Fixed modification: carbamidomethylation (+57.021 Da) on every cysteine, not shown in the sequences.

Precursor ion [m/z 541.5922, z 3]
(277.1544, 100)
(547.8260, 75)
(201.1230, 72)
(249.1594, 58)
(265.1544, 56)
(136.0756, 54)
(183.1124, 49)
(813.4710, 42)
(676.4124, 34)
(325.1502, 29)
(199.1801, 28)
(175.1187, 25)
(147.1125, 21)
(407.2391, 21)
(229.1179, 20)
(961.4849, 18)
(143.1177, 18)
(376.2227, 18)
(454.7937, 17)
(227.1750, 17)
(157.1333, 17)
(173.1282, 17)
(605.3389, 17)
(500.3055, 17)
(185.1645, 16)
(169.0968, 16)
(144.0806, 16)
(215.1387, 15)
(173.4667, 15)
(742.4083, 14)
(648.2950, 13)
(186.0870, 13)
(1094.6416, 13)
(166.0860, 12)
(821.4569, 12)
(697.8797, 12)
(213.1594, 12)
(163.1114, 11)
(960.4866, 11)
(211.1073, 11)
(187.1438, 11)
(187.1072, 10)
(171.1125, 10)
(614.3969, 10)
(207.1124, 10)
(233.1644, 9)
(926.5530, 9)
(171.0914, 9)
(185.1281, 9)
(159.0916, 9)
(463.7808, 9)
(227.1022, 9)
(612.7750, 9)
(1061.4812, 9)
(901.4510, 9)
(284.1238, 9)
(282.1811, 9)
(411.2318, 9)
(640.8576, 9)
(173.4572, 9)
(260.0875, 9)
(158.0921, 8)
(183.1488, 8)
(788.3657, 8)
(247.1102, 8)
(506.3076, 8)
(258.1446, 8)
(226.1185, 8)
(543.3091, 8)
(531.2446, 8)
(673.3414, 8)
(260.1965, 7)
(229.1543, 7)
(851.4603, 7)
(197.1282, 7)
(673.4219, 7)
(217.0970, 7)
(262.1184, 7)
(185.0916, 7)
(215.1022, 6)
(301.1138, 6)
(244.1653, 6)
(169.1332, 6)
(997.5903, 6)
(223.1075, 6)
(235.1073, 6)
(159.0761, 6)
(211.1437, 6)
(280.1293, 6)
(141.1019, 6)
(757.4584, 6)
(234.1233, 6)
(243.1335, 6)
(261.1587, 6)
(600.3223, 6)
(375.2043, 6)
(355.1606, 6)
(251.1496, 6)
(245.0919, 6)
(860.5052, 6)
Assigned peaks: 136.0756 immonium Y, 158.0921 y1-NH3, 175.1187 y1, 201.1230 a2, 211.1073 b2-H2O, 229.1179 b2, 531.2446 y8^2, 612.7750 y9^2, 648.2950 y10^2, 673.3414 y5, 788.3657 y6, 901.4510 y7, 1061.4812 y8
Hits:
1. LDVAYCLDHDFVR 99%
PTMs: only the fixed ones | Error: -0.7 ppm | Bonds covered: 8 of 12 | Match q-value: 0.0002

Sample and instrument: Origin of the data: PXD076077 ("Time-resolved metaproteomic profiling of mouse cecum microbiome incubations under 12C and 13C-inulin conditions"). Mouse cecal microbial communities were incubated anaerobically in diluted medium with inulin, either unlabeled or uniformly 13C-labeled, to trace substrate assimilation into proteins by proteomic stable isotope probing. Samples were taken over a 24-hour time course (0–24 h) with biological replicates and analysed by label-free metaproteomics. Cecal microbial cells incubated anaerobically at 37 °C in 10-fold diluted Gifu medium with 4 g/l inulin or U-13C-inulin; proteins trypsin-digested; label-free DDA LC-MS/MS on Orbitrap Fusion. enzyme=trypsin. Instrument used: Orbitrap Fusion. Fragmentation used: HCD.